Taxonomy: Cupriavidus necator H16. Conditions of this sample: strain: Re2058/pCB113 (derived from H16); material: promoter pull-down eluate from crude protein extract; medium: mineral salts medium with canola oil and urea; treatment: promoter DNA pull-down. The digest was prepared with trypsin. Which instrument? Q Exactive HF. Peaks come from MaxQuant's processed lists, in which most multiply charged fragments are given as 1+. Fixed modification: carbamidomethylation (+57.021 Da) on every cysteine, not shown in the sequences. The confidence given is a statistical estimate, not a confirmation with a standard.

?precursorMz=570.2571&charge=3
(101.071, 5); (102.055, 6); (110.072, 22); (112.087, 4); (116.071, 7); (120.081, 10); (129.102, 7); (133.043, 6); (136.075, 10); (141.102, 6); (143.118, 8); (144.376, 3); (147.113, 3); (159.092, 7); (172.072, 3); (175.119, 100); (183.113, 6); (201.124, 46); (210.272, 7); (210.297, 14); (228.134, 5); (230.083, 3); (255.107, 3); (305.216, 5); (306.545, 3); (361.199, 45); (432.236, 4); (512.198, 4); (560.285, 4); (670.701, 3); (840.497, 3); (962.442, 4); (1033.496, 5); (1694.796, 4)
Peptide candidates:
1. DLYM(ox)HALCEQWAR, high, 90%
Modifications: oxidation on M4 | Chemical formula: C74H109N21O22S2 | Calculated mass: 1707.7497 Da | Intensity explained: 60% | Source protein: 2-Polyprenylphenol hydroxylase (H16_A3024, Q0K7C2) | Protein positions: 252-264 | Species: Cupriavidus necator | Order not fixed by the main ion series: D1-H5, L7-E9, W11-A12
Peak identities: 175.119 is y1; 201.124 is a2; 110.072 is imm(H); 136.075 is imm(Y); 159.092 is imm(W); 133.043 is imm(C(cam)); 102.055 is imm(E); 101.071 is imm(Q); 1033.496 is y8; 962.442 is y7; 560.285 is y4; 432.236 is y3; 112.087 is imm(R-NH3)